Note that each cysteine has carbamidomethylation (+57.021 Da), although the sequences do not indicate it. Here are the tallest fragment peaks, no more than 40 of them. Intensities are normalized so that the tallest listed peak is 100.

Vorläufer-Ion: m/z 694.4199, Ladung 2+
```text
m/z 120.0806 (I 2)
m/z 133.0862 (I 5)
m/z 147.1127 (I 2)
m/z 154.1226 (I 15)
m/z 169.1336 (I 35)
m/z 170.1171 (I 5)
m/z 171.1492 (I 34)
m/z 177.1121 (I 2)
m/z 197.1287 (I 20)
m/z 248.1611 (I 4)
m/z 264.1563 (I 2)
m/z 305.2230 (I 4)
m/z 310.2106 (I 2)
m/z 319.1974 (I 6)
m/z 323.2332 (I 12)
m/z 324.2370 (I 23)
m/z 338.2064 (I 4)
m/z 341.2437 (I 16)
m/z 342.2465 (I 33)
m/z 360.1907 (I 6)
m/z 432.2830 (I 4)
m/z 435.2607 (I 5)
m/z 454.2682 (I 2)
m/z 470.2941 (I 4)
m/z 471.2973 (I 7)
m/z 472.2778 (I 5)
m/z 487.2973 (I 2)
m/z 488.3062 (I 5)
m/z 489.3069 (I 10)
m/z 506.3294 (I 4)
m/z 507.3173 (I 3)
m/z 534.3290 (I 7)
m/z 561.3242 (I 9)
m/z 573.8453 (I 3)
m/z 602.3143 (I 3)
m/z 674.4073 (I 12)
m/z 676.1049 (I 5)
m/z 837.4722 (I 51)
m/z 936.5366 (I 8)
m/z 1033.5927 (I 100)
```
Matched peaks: [(147.1127, "y1"), (169.1336, "PV-CO internal"), (197.1287, "PV internal"), (248.1611, "y2"), (310.2106, "LPV internal"), (319.1974, "y3"), (338.2064, "b3-NH3"), (360.1907, "PVY internal"), (432.2830, "y4"), (435.2607, "b4-NH3"), (534.3290, "b5-NH3"), (561.3242, "y5"), (573.8453, "y10++"), (602.3143, "PVYIQ[+0.9840] internal"), (674.4073, "y6"), (837.4722, "y7"), (936.5366, "y8"), (1033.5927, "y9")]
Likeliest peptide: QLLPVYIQ[+0.9840]IATK (confidence 0.99)
Modifications: deamidation on Q8
Chemical formula: C66H110N14O18
Explained intensity: 58%
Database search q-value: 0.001
Order not fixed by the main ion series: Q1-L2

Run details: The sample material stems from Arabidopsis thaliana. The sample: strain: Col-0; material: root; treatment: biotin 150 µM, 1 h; extract: streptavidin pull-down of biotinylated proteins. Digestion protease: trypsin. Source instrument: Q Exactive HF. These are deconvoluted peaks, so an ion of higher charge, the precursor included, can appear at its 1+ m/z.